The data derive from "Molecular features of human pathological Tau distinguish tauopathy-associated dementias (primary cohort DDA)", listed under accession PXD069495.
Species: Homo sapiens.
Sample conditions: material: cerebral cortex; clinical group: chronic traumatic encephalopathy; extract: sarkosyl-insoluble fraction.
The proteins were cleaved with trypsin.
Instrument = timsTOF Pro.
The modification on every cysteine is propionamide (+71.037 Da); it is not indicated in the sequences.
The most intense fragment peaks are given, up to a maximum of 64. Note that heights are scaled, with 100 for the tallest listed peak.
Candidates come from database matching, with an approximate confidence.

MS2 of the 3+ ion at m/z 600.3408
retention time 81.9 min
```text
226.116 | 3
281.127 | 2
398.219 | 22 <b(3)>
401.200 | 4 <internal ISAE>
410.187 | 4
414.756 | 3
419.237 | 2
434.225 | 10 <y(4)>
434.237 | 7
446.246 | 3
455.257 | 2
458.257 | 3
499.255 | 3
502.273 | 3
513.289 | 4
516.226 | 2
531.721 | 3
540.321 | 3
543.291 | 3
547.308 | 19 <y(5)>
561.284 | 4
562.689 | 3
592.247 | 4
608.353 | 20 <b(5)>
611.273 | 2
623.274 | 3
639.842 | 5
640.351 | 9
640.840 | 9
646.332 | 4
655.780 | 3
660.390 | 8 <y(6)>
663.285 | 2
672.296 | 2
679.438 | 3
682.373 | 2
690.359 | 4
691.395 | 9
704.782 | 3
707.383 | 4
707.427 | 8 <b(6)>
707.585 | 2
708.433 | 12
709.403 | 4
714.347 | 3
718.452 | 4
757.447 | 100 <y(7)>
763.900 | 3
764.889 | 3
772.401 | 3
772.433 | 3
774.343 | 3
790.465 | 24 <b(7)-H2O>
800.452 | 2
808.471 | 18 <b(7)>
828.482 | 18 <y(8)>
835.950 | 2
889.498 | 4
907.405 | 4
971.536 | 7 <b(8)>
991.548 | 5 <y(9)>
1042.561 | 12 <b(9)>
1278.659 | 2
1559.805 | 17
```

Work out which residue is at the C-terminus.
Residue: lysine (K).

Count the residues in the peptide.
16 residues long.

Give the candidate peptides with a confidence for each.
IHFPLVTYAPIISAEK (confidence 0.99)

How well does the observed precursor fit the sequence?
Theory gives m/z 600.3416; the error is then -1.3 ppm.

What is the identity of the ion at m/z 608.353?
The signal at m/z 608.353 is annotated b(5): the first 5 residues (IHFPL), charge 1+.

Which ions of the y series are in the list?
y4, y5, y6, y7, y8 and y9.

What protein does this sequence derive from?
Tubulin alpha-8 chain (TUBA8, Q9NY65), residues 265 to 280.